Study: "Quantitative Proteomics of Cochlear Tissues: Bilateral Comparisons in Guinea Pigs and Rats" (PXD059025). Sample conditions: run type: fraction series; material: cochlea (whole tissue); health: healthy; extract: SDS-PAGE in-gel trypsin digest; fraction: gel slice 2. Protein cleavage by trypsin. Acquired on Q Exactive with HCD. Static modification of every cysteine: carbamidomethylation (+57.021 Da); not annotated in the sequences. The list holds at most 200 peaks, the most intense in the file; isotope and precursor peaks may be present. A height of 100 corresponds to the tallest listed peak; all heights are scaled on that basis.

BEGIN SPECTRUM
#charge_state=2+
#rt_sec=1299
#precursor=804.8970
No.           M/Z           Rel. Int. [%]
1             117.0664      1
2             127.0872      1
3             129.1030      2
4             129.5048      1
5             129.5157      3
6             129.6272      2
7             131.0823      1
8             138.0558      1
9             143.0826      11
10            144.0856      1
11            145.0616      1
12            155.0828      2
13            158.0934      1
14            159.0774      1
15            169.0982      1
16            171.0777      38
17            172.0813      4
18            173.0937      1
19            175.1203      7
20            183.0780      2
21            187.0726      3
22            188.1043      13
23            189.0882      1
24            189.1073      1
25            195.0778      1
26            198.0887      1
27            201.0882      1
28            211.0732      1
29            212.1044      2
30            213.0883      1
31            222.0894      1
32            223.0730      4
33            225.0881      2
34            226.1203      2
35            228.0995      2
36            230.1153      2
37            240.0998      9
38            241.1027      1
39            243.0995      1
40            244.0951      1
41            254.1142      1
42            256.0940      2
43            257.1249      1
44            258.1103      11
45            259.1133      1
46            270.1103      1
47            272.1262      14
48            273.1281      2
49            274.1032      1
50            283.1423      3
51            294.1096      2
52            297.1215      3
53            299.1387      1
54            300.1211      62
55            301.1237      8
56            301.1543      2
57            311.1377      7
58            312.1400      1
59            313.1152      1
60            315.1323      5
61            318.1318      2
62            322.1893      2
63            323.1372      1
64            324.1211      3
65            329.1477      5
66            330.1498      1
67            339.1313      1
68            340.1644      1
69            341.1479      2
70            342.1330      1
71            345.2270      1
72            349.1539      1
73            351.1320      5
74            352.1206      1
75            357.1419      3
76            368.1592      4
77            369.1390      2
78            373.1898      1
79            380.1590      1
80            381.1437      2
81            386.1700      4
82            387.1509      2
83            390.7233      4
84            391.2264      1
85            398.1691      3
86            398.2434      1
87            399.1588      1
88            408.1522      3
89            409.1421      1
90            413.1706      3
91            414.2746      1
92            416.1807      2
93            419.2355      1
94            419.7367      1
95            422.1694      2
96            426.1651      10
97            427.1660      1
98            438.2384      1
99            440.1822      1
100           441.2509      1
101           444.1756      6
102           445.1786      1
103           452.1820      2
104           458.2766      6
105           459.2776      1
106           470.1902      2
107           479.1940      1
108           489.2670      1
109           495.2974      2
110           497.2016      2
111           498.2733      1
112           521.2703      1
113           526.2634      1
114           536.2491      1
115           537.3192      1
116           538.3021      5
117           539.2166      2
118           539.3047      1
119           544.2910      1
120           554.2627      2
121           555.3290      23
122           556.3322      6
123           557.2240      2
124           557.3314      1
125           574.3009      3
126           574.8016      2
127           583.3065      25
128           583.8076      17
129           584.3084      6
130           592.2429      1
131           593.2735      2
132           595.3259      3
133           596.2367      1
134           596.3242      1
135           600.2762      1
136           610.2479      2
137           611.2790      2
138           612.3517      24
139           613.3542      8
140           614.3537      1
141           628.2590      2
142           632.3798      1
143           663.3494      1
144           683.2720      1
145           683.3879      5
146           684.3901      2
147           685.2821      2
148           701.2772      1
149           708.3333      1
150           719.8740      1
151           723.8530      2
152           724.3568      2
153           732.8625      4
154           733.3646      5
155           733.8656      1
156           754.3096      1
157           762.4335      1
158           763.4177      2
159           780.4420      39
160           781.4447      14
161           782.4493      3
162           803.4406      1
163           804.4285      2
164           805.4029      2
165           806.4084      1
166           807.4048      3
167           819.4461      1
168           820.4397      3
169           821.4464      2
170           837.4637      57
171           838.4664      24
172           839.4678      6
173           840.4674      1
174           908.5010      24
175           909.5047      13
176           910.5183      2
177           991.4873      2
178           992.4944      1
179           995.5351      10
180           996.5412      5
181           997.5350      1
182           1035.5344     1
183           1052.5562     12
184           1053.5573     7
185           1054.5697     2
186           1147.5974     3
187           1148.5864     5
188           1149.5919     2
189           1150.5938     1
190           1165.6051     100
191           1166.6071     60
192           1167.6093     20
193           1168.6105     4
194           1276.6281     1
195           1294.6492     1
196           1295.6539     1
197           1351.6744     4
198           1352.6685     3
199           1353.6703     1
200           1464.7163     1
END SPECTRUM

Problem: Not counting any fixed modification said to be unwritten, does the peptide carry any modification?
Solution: Yes, the peptide is modified: oxidation on P3, oxidation on P6 and oxidation on P15.

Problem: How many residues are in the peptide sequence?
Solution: A total of 18 residues.

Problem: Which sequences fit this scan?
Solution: GSP[Oxidation]GEP[Oxidation]GSAGPAGPP[Oxidation]GLR [highly likely]

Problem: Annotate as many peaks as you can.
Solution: 117.07: a2 | 127.09: int GP-CO | 131.08: int SA-CO | 143.08: int P[Oxidation]G-CO | 144.09: int P[Oxidation]G-CO 13C | 145.06: b2 | 155.08: int GP | 158.09: y1-NH3 | 159.08: int SA | 169.10: int PA | 171.08: int P[Oxidation]G | 172.08: int P[Oxidation]G 13C | 173.09: int SP[Oxidation]-CO | 175.12: y1 | 183.08: int SP[Oxidation]-H2O | 187.07: int GE | 201.09: int SP[Oxidation] | 225.09: int EP[Oxidation]-H2O | 226.12: int AGP | 230.12: a3 | 240.10: b3-H2O | 241.10: b3-H2O 13C | 243.10: int EP[Oxidation] | 258.11: b3 | 259.11: b3 13C | 283.14: int GPAG | 297.12: b4-H2O | 300.12: int P[Oxidation]GE | 301.12: int P[Oxidation]GE 13C | 315.13: b4 | 329.15: int P[Oxidation]GSA | 330.15: int P[Oxidation]GSA 13C | 345.23: y3 | 357.14: int GEP[Oxidation]G | 386.17: int P[Oxidation]GSAG | 387.15: int SP[Oxidation]GE | 413.17: int P[Oxidation]GEP[Oxidation] | 416.18: a5 | 419.24: y9 2+ | 419.74: y9 2+ 13C | 426.17: b5-H2O | 427.17: b5-H2O 13C | 441.25: y4-NH3 | 444.18: b5 | 445.18: b5 13C | 458.28: y4 | 459.28: y4 13C | 470.19: int P[Oxidation]GEP[Oxidation]G | 489.27: y11-H2O 2+ | 498.27: y11 2+ | 538.30: y5-NH3 | 539.22: b6-H2O | 539.30: y5-NH3 13C | 555.33: y5 | 556.33: y5 13C | 557.22: b6 | 557.33: y5 13C2 | 574.30: y13-H2O 2+ | 574.80: y13-H2O 2+ 13C | 583.31: y13 2+ | 583.81: y13 2+ 13C | 584.31: y13 2+ 13C2 | 595.33: y6-NH3 | 596.24: b7-H2O | 596.32: y6-NH3 13C | 612.35: y6 | 613.35: y6 13C | 614.35: y6 13C2 | 683.27: b8-H2O | 683.39: y7 | 684.39: y7 13C | 701.28: b8 | 723.85: y16-H2O 2+ | 724.36: y16-H2O 2+ 13C | 732.86: y16 2+ | 733.36: y16 2+ 13C | 733.87: y16 2+ 13C2 | 754.31: b9-H2O | 763.42: y8-NH3 | 780.44: y8 | 781.44: y8 13C | 782.45: y8 13C2 | 820.44: y9-NH3 | 821.45: y9-NH3 13C | 837.46: y9 | 838.47: y9 13C | 839.47: y9 13C2 | 840.47: y9 13C3 | 908.50: y10 | 909.50: y10 13C | 995.54: y11 | 996.54: y11 13C | 1035.53: y12-NH3 | 1052.56: y12 | 1053.56: y12 13C | 1054.57: y12 13C2 | 1147.60: y13-H2O | 1148.59: y13-NH3 | 1149.59: y13-NH3 13C | 1150.59: y13-NH3 13C2 | 1165.61: y13 | 1166.61: y13 13C | 1167.61: y13 13C2 | 1168.61: y13 13C3 | 1276.63: y14-H2O | 1294.65: y14 | 1295.65: y14 13C | 1351.67: y15 | 1352.67: y15 13C | 1353.67: y15 13C2 | 1464.72: y16